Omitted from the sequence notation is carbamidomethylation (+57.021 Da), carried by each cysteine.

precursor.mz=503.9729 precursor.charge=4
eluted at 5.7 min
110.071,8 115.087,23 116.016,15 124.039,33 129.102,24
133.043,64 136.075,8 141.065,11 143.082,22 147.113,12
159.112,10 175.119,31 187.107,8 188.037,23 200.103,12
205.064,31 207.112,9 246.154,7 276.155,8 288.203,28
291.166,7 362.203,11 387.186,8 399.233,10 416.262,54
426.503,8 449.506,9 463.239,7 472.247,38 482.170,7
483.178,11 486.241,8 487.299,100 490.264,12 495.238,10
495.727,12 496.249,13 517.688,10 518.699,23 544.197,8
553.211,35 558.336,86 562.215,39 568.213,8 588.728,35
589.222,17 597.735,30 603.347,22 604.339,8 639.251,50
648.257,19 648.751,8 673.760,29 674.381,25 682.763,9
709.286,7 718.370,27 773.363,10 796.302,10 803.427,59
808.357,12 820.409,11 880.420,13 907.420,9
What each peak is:
110.071 imm(H)
115.087 a2
133.043 imm(C(cam))
143.082 b2
175.119 y1
200.103 internal AQ
288.203 y2
399.233 y3-NH3
416.262 y3
483.178 b9 2+
487.299 y4
518.699 b10 2+
553.211 b11-H2O 2+
558.336 y5
562.215 b11 2+
588.728 b12-H2O 2+
597.735 b12 2+
639.251 b13-H2O 2+
648.257 b13 2+
718.370 y6
Top hit: AATCGHDHDASATCAAQLR (very high)
Monoisotopic mass: 2011.8589 Da | Mass error: +1.8 ppm | Explained intensity: 53% | Observed mass: 2011.862 Da | Residues the ladder does not order: T3-D9
Apparently also in the isolation window: GM[Oxidation]EALQASGK [z=2] - y1 147.113, b2 205.064, y3 291.166, y4 362.203, y5 490.264, y6 603.347, y7 674.381, y8 803.427

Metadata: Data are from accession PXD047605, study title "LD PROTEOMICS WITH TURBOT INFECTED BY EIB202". The sample analysed here came from Scophthalmus maximus. The sample: material: liver lipid droplets; time: 48 hours post-injection; treatment: PBS injection (control). Proteins were subjected to digestion with trypsin. Instrument: Q Exactive HF, HCD.